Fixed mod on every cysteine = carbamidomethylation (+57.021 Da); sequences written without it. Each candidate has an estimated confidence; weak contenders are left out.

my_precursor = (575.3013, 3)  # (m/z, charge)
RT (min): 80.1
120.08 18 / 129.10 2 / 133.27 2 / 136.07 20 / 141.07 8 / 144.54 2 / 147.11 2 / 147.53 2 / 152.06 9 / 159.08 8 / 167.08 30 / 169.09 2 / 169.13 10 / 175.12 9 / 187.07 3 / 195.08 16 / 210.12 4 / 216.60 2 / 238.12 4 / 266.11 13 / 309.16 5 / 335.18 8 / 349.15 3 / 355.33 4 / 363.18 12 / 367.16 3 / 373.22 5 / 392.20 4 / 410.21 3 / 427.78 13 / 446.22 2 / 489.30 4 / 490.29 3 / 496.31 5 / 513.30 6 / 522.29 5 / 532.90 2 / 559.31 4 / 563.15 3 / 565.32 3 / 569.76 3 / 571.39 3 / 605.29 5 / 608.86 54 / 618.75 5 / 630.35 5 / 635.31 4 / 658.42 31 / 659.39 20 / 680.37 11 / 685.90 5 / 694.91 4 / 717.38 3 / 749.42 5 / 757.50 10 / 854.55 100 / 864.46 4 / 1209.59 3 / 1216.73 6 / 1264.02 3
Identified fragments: 175.12 (y1) | 571.39 (y5) | 658.42 (y6) | 757.50 (y7) | 854.55 (y8) | 427.78 (y8 2+) | 496.31 (y9 2+) | 1216.73 (y12) | 608.86 (y12 2+) | 659.39 (y13 2+) | 694.91 (y14 2+) | 685.90 (y14-H2O 2+) | 238.12 (b3-H3PO4) | 309.16 (b4-H3PO4) | 410.21 (b5-H3PO4) | 635.31 (b8-H3PO4) | 363.18 (PAGH internal)
Assignment: AS(+79.97)PATPAGHPVSGLLLR
Estimated confidence: 98%
Mods: phosphorylation on S2
Elemental formula: C73H123N22O24P
Calculated mass: 1722.8818 Da
Matched intensity: 53%
Cleavages seen: 9 of 16
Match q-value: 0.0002
Taxon: Homo sapiens
Observed mass: 1722.882 Da

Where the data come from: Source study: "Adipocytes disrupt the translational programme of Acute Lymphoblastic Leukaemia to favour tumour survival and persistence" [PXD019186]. The sample analysed here came from Homo sapiens. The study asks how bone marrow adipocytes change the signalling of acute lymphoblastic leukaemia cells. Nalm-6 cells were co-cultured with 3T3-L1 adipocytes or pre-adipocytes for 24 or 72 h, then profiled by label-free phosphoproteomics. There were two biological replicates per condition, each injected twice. The sample: strain: Nalm-6; material: leukaemia cells isolated from co-culture; health: acute lymphoblastic leukaemia; medium: RPMI 1640 with 10% FBS; extract: phosphopeptides (TiO2 enrichment). The digesting enzyme was trypsin. Mass spectrometer: Q Exactive.